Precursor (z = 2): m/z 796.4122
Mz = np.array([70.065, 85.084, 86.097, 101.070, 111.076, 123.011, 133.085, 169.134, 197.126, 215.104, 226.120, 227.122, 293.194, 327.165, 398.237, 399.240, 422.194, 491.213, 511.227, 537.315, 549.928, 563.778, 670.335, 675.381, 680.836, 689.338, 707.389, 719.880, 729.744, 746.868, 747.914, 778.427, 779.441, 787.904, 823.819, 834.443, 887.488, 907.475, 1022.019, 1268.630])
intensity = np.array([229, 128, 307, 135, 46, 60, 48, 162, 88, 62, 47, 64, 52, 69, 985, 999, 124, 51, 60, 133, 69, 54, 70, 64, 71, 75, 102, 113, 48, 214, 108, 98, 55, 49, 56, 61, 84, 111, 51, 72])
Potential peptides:
#1 VPQTCWVAGWGFLK, 55%
#2 other, 45%
Fragment ions: 70.065 [imm(P)], 86.097 [imm(L/I)], 101.070 [imm(Q)], 169.134 [a2], 197.126 [b2], 327.165 [int PQT], 511.227 [b5-H2O], 689.338 [y12-H2O++], 707.389 [y6], 746.868 [y13++], 778.427 [y7], 787.904 [precursor-NH3++]

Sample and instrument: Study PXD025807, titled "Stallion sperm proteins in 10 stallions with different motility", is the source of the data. The sample derives from Equus caballus. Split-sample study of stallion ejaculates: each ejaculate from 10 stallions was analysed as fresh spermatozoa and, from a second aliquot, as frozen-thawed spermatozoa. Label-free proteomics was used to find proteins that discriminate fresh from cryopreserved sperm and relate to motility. Sample details: material: spermatozoa; method: reversed-phase UHPLC, positive ESI, Q-TOF, auto MS/MS, label-free. Digestion was done with trypsin. The technique used to fragment the peptides was CID.